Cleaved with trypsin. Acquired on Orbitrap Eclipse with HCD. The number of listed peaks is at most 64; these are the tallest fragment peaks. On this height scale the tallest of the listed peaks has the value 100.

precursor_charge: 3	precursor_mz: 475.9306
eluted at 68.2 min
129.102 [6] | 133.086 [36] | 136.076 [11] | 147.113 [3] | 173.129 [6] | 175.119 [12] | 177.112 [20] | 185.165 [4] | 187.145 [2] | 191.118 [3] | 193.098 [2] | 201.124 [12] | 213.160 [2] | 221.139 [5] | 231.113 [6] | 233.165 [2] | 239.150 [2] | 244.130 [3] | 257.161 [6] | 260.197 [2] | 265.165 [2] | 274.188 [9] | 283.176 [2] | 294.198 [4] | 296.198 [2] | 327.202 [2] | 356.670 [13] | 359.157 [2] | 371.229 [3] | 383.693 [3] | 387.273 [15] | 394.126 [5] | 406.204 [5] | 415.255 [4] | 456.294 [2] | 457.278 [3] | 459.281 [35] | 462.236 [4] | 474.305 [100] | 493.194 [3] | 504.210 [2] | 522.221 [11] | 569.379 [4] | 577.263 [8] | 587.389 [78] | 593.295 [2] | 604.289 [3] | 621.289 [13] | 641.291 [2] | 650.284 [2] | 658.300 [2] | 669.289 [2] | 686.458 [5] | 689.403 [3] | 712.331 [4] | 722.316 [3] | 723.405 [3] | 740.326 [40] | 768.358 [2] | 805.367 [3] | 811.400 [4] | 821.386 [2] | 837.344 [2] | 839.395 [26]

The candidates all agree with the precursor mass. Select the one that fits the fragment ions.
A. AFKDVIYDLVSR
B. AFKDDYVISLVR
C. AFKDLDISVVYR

B, that is, AFKDDYVISLVR. The b and y ion matches total 3 for A, 11 for B and 2 for C.

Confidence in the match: firm
Assigned peaks: 474.305: y4; 587.389: y5; 740.326: b6; 839.395: b7; 387.273: y3; 175.119: y1; 201.124: internal-IS; 136.076: Y immonium; 522.221: internal-KDDY; 274.188: y2; 577.263: b5; 173.129: internal-IS-CO; 257.161: y2-NH3; 686.458: y6; 394.126: internal-DDY; 712.331: a6; 811.400: a7; 462.236: b4; 294.198: y5 2+; 569.379: y5-H2O; 185.165: internal-VI-CO; 493.194: internal-DDYV; 722.316: b6-H2O; 244.130: internal-KD; 191.118: a2; 457.278: y4-NH3; 359.157: internal-KDD; 821.386: b7-H2O; 213.160: internal-VI; 456.294: y4-H2O